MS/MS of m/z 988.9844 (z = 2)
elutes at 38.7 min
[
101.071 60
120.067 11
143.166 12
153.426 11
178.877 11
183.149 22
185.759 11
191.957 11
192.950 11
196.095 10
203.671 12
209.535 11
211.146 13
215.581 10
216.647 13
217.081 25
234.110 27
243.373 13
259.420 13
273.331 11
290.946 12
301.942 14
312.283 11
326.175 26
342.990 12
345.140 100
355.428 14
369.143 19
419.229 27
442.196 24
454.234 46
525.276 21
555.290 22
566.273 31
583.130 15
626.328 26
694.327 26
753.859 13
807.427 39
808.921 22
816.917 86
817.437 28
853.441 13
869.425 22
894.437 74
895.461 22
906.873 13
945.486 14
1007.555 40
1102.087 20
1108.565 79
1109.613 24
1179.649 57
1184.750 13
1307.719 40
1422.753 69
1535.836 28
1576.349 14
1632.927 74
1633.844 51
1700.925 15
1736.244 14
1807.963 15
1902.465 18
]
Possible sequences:
1. TDQPLDQATISLQM[Oxidation]GTNK (confidence 0.90)
PTMs: oxidation on M14
Theoretical neutral mass: 1975.9521 Da
Precursor mass error: +1.1 ppm
Bonds covered: 7 of 17
Protein's organism: Homo sapiens
Observed mass: 1975.954 Da
Residues the ladder does not order: T1-D2, L5-A8, T9-I10, S11-L12, Q13-M14, G15-K18
Ion assignments: 101.071 = immonium Q; 217.081 = b2; 345.140 = b3; 419.229 = y4; 442.196 = b4; 454.234 = DQPL internal; 694.327 = y6; 816.917 = y15++; 894.437 = y8; 1108.565 = y10

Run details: This one is from Homo sapiens. Ion dissociation was performed by HCD.